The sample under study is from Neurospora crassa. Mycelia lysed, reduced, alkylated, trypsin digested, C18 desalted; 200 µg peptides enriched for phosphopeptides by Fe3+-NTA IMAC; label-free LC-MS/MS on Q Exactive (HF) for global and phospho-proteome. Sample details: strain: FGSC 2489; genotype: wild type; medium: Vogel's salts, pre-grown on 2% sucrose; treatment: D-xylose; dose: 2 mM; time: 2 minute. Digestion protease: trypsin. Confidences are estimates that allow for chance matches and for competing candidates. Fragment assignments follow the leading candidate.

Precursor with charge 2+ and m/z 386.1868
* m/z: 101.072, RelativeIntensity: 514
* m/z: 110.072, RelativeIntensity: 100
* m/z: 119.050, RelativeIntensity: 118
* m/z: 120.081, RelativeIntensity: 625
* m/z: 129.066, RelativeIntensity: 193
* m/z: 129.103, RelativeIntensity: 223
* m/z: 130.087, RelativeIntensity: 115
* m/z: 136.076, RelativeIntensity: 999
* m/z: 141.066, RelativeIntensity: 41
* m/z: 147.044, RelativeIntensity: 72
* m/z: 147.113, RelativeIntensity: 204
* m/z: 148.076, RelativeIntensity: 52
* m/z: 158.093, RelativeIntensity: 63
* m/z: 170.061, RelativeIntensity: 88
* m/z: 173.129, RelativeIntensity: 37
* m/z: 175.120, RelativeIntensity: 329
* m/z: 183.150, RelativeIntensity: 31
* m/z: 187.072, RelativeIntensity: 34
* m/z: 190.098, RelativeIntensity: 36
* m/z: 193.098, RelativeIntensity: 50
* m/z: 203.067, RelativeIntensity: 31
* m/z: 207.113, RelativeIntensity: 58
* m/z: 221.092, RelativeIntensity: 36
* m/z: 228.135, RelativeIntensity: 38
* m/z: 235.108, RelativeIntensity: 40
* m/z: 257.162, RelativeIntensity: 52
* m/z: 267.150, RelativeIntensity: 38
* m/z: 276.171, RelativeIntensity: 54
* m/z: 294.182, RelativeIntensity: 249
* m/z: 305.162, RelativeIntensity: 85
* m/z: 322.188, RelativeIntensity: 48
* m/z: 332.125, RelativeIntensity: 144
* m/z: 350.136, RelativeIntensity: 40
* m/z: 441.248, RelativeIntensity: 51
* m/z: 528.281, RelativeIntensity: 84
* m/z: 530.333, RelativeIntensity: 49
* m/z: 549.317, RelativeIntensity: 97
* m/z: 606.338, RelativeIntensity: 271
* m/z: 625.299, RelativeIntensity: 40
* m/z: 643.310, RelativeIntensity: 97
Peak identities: y1 (147.113), y2 (294.182), y3 (441.248), y4 (528.281), y5 (643.310), b2 (129.066), y1-18 (129.103), y1-17 (130.087), y2-18 (276.171), y5-18 (625.299), a2 (101.072), internal-DSF-18 (332.125), internal-DSF (350.136), imm. F (120.081)
Shortlist:
1) GADSFFK (confidence 0.99)
Modified residues: none | Mass error: -1.1 ppm | Explained intensity: 48% | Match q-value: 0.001 | Taxon: Neurospora crassa | Neutral mass: 770.359 Da | Residues whose order the peaks leave open: G1-A2